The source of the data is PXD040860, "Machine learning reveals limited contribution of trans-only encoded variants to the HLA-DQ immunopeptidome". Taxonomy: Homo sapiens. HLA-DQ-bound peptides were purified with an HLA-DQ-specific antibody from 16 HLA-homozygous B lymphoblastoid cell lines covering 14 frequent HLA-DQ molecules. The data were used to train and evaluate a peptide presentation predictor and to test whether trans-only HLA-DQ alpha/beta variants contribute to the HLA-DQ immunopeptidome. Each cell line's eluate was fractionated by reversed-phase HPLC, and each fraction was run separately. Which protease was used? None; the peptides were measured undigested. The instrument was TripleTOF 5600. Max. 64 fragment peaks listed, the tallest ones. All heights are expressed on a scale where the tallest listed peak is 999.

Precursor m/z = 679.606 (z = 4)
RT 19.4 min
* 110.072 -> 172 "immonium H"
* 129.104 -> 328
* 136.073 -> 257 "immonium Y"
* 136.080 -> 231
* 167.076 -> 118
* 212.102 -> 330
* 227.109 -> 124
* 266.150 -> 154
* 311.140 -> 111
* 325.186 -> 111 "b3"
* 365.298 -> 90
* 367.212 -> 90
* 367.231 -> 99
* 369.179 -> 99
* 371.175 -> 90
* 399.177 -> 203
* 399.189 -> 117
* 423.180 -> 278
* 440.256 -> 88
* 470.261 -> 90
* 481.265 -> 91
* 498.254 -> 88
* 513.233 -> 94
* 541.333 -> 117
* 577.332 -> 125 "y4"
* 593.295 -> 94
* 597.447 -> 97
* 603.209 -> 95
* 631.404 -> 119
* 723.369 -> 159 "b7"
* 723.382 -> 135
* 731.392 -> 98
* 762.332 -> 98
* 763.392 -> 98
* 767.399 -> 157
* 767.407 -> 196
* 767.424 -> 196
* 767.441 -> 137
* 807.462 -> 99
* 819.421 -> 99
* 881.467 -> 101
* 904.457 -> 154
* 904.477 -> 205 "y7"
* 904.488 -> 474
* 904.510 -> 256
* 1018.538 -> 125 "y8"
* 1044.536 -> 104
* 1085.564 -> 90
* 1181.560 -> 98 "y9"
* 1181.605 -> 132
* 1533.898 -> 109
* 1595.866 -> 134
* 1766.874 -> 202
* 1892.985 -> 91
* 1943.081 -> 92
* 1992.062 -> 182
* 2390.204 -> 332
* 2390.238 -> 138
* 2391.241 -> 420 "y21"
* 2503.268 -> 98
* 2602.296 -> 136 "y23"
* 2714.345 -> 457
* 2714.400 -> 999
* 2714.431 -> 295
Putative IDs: {"LPNPSVDVKGIGDELYNPETHKRH": "90%"}
Intensity explained: 16%
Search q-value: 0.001
Source protein: Polyamine-transporting ATPase 13A3 (ATP13A3, Q9H7F0)
Residues: 334-357